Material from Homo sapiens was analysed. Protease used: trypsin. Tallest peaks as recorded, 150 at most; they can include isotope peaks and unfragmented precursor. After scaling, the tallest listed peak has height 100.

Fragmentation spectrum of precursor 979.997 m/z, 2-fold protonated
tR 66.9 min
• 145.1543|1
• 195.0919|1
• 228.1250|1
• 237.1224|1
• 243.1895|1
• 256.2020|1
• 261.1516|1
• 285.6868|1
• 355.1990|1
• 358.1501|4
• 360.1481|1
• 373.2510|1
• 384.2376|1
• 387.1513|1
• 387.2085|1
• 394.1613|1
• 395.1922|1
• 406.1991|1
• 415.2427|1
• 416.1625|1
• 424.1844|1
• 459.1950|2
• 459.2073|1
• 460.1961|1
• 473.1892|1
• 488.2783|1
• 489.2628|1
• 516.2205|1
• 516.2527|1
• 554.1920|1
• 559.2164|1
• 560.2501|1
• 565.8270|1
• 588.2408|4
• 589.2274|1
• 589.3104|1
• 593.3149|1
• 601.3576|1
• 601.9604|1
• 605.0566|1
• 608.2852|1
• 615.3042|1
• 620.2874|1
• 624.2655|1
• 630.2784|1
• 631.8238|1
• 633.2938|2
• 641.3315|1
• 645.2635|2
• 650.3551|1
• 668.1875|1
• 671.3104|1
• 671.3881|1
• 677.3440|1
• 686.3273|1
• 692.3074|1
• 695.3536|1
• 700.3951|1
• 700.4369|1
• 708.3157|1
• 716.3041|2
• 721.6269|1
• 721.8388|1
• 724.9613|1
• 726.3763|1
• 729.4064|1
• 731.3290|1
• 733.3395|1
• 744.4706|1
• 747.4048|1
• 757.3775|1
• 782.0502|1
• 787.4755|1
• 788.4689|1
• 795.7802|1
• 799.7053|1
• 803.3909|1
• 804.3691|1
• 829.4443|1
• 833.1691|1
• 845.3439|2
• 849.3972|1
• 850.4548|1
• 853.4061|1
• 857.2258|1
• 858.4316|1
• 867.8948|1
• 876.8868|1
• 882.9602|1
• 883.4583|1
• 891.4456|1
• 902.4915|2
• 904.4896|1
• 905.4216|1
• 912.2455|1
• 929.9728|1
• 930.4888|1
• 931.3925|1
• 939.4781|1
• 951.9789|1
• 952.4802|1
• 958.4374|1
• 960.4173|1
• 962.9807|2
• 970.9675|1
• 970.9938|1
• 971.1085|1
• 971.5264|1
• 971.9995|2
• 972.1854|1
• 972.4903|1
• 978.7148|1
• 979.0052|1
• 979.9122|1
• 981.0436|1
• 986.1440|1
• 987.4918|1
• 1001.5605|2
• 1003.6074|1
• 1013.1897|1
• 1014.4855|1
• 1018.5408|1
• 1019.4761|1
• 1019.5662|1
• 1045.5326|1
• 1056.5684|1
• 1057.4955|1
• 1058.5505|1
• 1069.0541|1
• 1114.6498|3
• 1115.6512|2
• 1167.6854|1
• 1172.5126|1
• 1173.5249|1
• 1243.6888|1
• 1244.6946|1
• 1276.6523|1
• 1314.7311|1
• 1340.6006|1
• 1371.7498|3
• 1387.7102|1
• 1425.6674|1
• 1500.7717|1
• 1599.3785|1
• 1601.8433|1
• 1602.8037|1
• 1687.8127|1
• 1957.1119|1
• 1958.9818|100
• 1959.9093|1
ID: GHYTEGAELVDSVLDVVR
Assignment confidence: high, 90%
Also possible: none
Formula: C85H135N23O30
Intensity explained: 71%
Cleavages seen: 14 of 17
Peak annotations:
358.1501  b3
373.2510  y3
387.1513  internal EGAE
394.1613  internal YTE
459.1950  b4
460.1961  b4 13C
488.2783  y4
560.2501  a5
588.2408  b5
601.3576  y5
630.2784  b12++
645.2635  b6
700.4369  y6
716.3041  b7
787.4755  y7
845.3439  b8
882.9602  y16++
902.4915  y8
958.4374  b9
970.9938  precursor-H2O++
1001.5605  y9
1057.4955  b10
1114.6498  y10
1115.6512  y10 13C
1172.5126  b11
1173.5249  b11 13C
1243.6888  y11
1244.6946  y11 13C
1314.7311  y12
1340.6006  b13-H2O
1371.7498  y13
1500.7717  y14
1601.8433  y15
1958.9818  precursor